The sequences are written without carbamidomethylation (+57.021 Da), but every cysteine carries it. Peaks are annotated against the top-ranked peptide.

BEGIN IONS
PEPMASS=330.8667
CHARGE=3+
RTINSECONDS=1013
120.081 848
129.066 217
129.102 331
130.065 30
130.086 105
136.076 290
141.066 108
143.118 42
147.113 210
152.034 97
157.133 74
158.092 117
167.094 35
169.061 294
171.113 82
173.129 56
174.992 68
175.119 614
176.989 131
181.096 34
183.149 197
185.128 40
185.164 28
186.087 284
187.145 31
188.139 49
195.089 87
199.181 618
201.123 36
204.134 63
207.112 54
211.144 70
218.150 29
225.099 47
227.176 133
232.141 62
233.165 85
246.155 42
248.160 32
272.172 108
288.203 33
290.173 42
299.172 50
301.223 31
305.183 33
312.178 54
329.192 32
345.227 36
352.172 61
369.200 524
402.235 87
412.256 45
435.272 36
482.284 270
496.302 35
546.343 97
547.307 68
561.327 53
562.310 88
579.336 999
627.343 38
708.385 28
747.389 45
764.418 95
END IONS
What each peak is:
* 175.119 = y1
* 312.178 = y2
* 369.200 = y3
* 482.284 = y4
* 579.336 = y5
* 290.173 = y5 2+
* 764.418 = y7
* 227.176 = b2
* 412.256 = b4
* 158.092 = y1-NH3
* 352.172 = y3-NH3
* 562.310 = y5-NH3
* 747.389 = y7-NH3
* 199.181 = a2
* 143.118 = int. IG-CO
* 167.094 = int. GH-CO
* 171.113 = int. IG
* 183.149 = int. PL-CO
* 186.087 = int. GQ
* 195.089 = int. GH
* 211.144 = int. PL
* 299.172 = int. IGQ
Best candidate: LIGQPLGHR 99%
PTMs: none | Chemical formula: C44H75N15O11 | Monoisotopic mass: 989.5770 Da | Matched intensity: 52% | Backbone bonds with an ion: 6 of 8 | Taxon: Gallus gallus | Neutral mass: 989.578 Da | Order taken from the database: G3-Q4

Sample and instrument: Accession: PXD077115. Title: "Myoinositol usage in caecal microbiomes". Sample: Gallus gallus. The study asks how gut bacteria of laying hens use myo-inositol, using anaerobic enrichment cultures from ileal and caecal digesta of three hens grown in minimal medium without myo-inositol, with unlabelled myo-inositol or with 13C-labelled myo-inositol. Cultures were sampled over a 36 h time course for metaproteomics with protein stable-isotope probing and 13C-NMR metabolomics. Sample details: material: enrichment culture cell pellet from caecal digesta; treatment: 13C-labelled myo-inositol, 1 mM; dose: 1 mM; time: 8 hour incubation; medium: anaerobic minimal medium, 39 °C. Protein cleavage by trypsin. MS/MS on Q Exactive HF, fragmentation by HCD.